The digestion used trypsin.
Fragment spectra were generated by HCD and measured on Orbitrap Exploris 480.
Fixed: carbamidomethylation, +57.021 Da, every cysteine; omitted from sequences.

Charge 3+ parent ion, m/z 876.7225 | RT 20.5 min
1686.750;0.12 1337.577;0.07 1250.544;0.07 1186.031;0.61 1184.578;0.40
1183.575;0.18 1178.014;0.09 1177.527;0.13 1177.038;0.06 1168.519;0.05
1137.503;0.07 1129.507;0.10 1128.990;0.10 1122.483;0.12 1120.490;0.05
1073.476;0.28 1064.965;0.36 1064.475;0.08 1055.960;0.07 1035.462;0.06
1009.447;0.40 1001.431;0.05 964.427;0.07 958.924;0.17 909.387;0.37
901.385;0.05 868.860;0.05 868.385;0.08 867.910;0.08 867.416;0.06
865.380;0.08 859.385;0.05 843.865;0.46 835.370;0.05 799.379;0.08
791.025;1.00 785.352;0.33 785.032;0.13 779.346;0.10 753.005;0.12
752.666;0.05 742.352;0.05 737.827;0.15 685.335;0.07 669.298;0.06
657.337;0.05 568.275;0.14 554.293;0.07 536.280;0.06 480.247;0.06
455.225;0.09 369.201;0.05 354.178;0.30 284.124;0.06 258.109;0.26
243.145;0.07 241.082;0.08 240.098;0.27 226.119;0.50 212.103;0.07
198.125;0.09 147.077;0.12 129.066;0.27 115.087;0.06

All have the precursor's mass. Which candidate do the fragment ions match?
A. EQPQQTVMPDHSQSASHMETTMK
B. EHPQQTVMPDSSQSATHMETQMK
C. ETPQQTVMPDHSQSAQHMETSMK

Final answer: A, EQPQQTVMPDHSQSASHMETTMK. Series b and y, matched ions: 16 for A, 3 for B and 0 for C.

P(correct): 0.99
Peaks accounted for: 480.247 -> y4; 964.427 -> y8; 1035.462 -> y9; 1122.483 -> y10; 1250.544 -> y11; 1337.577 -> y12; 669.298 -> y12^2; 737.827 -> y13^2; 843.865 -> y15^2; 909.387 -> y16^2; 958.924 -> y17^2; 1009.447 -> y18^2; 1073.476 -> y19^2; 1137.503 -> y20^2; 1186.031 -> y21^2; 791.025 -> y21^3; 258.109 -> b2; 859.385 -> y7-H2O; 1064.475 -> y19-H2O^2; 1064.965 -> y19-NH3^2; 1128.990 -> y20-NH3^2; 1177.038 -> y21-H2O^2; 1177.527 -> y21-NH3^2; 240.098 -> b2-H2O; 241.082 -> b2-NH3; 1001.431 -> b18-H2O^2; 198.125 -> int(QP-CO); 226.119 -> int(QP); 354.178 -> int(QPQ); 455.225 -> int(PQQT); 554.293 -> int(PQQTV); 685.335 -> int(PQQTVM)